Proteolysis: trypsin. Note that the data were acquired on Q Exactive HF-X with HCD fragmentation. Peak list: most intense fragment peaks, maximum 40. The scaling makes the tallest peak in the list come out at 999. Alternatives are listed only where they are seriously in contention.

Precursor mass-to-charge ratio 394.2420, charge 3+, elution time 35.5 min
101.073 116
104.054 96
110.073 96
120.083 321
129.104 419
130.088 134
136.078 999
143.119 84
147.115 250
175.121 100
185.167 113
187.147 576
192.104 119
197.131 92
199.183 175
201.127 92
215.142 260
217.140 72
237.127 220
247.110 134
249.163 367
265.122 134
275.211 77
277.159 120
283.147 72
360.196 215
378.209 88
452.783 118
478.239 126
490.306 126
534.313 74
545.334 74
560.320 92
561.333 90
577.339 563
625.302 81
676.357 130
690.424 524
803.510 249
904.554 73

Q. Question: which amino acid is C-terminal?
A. That is lysine (K).

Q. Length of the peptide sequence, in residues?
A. Length: 10 residues.

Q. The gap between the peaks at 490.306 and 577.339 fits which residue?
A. Difference 87.033, in line with serine (S) (residue mass 87.032).

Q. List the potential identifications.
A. IYTLISSQKK
Est. probability: 99%
Alternative assignments: nothing close

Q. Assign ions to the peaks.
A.
- y(1)+, 147.12
- y(2)+, 275.21
- y(4)+, 490.31
- y(5)+, 577.34
- y(6)+, 690.42
- y(7)+, 803.51
- y(8)+, 904.55
- y(8)++, 452.78
- y(9)++, 534.31
- b(2)+, 277.16
- b(3)+, 378.21
- y(1)-H2O+, 129.10
- y(1)-NH3+, 130.09
- b(3)-H2O+, 360.20
- a(2)+, 249.16
- internal TL-CO, 187.15
- internal TL-H2O, 197.13
- internal IS, 201.13
- internal TL, 215.14
- internal YT-CO, 237.13
- internal YT-H2O, 247.11
- internal YT, 265.12
- imm Q, 101.07
- imm Y, 136.08

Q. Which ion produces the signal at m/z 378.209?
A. m/z 378.209 is due to b(3)+, that is, the first 3 residues (IYT), charge 1+.

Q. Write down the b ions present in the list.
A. b2 and b3.